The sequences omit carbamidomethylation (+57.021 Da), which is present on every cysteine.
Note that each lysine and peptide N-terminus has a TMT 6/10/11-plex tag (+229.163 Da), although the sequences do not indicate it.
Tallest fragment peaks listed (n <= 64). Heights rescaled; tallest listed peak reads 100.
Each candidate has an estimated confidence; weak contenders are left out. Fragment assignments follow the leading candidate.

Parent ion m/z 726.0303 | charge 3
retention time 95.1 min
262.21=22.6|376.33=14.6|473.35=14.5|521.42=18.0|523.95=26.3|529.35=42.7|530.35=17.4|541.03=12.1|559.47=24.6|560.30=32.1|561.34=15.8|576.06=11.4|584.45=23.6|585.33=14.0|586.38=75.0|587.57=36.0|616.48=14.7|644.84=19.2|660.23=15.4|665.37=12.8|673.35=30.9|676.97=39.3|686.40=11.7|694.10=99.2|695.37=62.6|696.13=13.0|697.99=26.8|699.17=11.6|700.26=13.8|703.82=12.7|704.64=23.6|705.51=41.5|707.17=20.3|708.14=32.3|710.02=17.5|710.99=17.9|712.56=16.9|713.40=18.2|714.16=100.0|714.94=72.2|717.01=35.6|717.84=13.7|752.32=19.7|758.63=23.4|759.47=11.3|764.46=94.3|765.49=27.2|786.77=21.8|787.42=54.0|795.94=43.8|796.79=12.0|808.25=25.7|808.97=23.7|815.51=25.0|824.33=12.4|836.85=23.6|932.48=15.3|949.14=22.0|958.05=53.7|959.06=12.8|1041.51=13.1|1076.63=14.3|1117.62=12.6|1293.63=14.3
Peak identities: y2 = 262.21 | y5 = 529.35 | y6 = 586.38 | y7 = 673.35 | y9 = 787.42 | y11(2+) = 473.35 | y18(2+) = 707.17 | b3 = 665.37 | b4 = 764.46 | b6 = 932.48 | b9 = 1117.62 | b11(2+) = 616.48 | b12(2+) = 644.84 | b13(2+) = 695.37 | b15(2+) = 752.32 | b16(2+) = 795.94 | b17(2+) = 824.33 | b20(2+) = 958.05 | y8-NH3 = 713.40 | y13-H2O = 1041.51 | y13-H2O(2+) = 521.42 | y18-H2O(2+) = 697.99 | b13-H2O(2+) = 686.40 | b17-H2O(2+) = 815.51 | b20-H2O(2+) = 949.14 | y6 13C = 587.57 | b4 13C = 765.49
Plausible peptides:
* FCQVPAGGAGGGTGGSGPGLSR - 90%
Chemical formula: C88[13C]4H147N28[15N]O30S
Monoisotopic mass: 2175.0694 Da
Precursor error: -0.1 ppm
Backbone bonds with an ion: 11 of 21
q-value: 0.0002
Measured neutral mass: 2175.069 Da
Stretches of unproven order: F1-Q3, P5-A6, G7-A9, P18-L20, S21-R22

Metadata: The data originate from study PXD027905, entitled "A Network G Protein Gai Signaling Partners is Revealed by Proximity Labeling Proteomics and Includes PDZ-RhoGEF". Biological source: Homo sapiens. Reduction with DTT, chloroacetamide alkylation, trypsin digestion, C18 desalting, TMT10plex labeling, pooled, high-pH reversed-phase fractionation into 8 fractions; nano-LC C18 50 cm, Orbitrap Fusion, multinotch SPS-MS3 quantitation. Digested with trypsin. Run on Orbitrap Fusion, fragmented with CID. Fragment tolerance: 0.5 m/z.